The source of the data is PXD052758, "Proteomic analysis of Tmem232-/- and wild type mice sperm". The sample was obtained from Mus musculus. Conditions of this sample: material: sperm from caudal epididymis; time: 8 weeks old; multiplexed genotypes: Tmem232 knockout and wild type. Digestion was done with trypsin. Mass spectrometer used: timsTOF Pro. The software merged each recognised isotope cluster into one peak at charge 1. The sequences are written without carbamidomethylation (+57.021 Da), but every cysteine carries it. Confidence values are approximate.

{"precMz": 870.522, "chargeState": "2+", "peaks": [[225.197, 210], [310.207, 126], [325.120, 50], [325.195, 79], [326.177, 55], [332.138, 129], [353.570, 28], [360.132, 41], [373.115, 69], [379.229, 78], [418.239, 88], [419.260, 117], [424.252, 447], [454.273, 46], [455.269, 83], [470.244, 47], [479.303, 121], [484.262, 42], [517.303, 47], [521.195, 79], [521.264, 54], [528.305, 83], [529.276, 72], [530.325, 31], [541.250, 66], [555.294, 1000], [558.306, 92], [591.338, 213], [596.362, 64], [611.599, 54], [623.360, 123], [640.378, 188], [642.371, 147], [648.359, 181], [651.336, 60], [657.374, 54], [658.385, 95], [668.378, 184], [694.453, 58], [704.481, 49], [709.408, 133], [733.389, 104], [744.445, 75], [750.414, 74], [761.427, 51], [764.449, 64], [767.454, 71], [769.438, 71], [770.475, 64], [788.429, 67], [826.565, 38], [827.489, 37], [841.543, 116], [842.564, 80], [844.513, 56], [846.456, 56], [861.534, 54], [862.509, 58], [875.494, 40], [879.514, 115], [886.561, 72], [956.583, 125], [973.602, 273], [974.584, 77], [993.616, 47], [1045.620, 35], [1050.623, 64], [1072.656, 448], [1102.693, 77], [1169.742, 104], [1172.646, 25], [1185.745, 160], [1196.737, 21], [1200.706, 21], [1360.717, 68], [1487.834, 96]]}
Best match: [Delta:H(2)C(2)]-LLGNMIVIVLGHHLGK, probability 0.90
Mods: an acetaldehyde adduct on the N-terminus | Calculated mass: 1739.0280 Da | Explained intensity: 47% | Backbone bonds with an ion: 10 of 15 | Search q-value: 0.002
Labelled peaks:
m/z 225.20: a2
m/z 310.21: b3
m/z 424.25: b4
m/z 454.27: y4
m/z 555.29: b5
m/z 591.34: y5
m/z 648.36: y6
m/z 668.38: b6
m/z 750.41: b7-NH3
m/z 761.43: y7
m/z 767.45: b7
m/z 862.51: b8-H2O
m/z 956.58: y9-NH3
m/z 973.60: y9
m/z 1072.66: y10
m/z 1185.75: y11
m/z 1487.83: y14